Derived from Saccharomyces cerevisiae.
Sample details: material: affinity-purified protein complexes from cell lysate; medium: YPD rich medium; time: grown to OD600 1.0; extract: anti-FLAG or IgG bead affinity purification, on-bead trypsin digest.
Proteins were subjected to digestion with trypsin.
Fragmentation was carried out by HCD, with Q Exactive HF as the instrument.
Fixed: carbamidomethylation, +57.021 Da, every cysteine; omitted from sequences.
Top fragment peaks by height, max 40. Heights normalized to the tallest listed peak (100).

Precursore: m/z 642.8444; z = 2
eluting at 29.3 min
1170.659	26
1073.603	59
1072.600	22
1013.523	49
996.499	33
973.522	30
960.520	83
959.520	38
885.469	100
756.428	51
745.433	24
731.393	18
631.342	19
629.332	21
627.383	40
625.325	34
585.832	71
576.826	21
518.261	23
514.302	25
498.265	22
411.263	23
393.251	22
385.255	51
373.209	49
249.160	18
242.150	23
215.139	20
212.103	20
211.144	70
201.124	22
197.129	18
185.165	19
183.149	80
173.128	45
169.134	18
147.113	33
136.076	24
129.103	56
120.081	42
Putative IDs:
- ASLQEELEPLR | near certain
Modifications: none | Chemical formula: C55H93N15O20 | Calculated monoisotopic mass: 1283.6721 Da | Error: +1.6 ppm | Explained intensity: 25% | Bond coverage: 6 of 10 | Protein match: Heat shock protein 104 (HSP104, P31539) | Taxon: Saccharomyces cerevisiae
Peak labels: y_3 at 385.255, y_4 at 514.302, y_5 at 627.383, y_6 at 756.428, y_7 at 885.469, y_8 at 1013.523, y_8-NH3 at 996.499, y_8-H2O 2+ at 498.265